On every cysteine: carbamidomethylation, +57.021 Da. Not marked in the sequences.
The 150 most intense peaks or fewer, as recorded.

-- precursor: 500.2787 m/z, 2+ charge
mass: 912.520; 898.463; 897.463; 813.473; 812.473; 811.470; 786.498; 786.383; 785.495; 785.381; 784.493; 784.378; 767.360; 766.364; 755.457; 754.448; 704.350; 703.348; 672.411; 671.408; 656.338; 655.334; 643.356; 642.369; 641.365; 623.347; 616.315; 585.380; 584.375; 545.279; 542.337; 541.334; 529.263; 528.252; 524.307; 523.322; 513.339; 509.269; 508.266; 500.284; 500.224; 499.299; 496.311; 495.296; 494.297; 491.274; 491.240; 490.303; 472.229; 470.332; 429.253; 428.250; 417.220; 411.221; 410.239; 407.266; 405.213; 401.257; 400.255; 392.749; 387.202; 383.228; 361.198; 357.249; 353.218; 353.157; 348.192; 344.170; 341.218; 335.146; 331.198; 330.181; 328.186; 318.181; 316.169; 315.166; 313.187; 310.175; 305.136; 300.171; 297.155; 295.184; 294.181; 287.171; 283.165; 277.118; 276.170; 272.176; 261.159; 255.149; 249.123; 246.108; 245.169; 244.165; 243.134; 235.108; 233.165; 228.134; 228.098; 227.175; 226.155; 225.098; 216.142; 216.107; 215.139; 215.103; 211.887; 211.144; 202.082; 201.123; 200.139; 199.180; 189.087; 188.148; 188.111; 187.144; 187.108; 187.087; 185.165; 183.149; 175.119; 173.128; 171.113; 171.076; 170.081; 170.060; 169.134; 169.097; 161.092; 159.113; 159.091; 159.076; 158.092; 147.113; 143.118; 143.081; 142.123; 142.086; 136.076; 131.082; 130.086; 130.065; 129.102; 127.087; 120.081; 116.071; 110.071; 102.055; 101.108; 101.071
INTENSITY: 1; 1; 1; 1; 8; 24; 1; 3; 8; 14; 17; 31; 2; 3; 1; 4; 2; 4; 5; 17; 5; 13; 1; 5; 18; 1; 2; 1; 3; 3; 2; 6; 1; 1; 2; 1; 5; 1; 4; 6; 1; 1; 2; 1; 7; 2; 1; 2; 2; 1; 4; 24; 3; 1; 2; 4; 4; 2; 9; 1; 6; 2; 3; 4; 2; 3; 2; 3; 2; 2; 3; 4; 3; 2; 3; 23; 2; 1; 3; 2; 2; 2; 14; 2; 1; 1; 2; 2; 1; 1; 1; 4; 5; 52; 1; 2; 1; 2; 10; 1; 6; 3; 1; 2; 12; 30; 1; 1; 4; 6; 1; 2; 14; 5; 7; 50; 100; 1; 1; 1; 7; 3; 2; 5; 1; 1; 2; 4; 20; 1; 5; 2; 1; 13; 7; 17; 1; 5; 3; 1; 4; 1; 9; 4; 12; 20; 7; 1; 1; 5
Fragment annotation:
147.113,y1+ +K
294.181,y2+ +F
407.266,y3+ +I
494.297,y4+ +S
641.365,y5+ +F
754.448,y6+ +I
811.470,y7+ +G
912.520,y8+ +T
189.087,b2+ +ST
246.108,b3+ +G
129.102,y1-H2O+
130.086,y1-NH3+
276.170,y2-H2O+
171.076,b2-H2O+
228.098,b3-H2O+
161.092,a2+
491.274,precursor-H2O++
101.108,immonium K
120.081,immonium F
295.184,y2+ M+1
495.296,y4+ M+1
642.369,y5+ M+1
755.457,y6+ M+1
812.473,y7+ M+1
813.473,y7+ M+2
Rank 1: STGIFSIFK (firm)
Mods: none
Molecular formula: C48H74N10O13
Theoretical neutral mass: 998.5437 Da
Precursor mass error: -0.8 ppm
Share of listed intensity explained: 20%
Cleavages seen: 8 of 8
Measured neutral mass: 998.543 Da
Order taken from the database: none
Another precursor seems to contribute: DVLSNLIPK (2+, m/z 499.80): b2+ 215.103, y2+ 244.165, b3+ 328.186, y3+ 357.249, y4+ 470.332, b5+ 529.263, y5+ 584.375, y6+ 671.408, y7+ 784.493

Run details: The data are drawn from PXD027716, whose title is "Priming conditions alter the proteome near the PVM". Sample: Mus musculus. Recorded for this sample: strain: T. gondii ME49 expressing GFP and luciferase; material: bone marrow-derived dendritic cells; treatment: Toxoplasma gondii infection; time: 2 h post-infection. Proteins were proteolysed with trypsin. Acquisition: HCD on Q Exactive HF.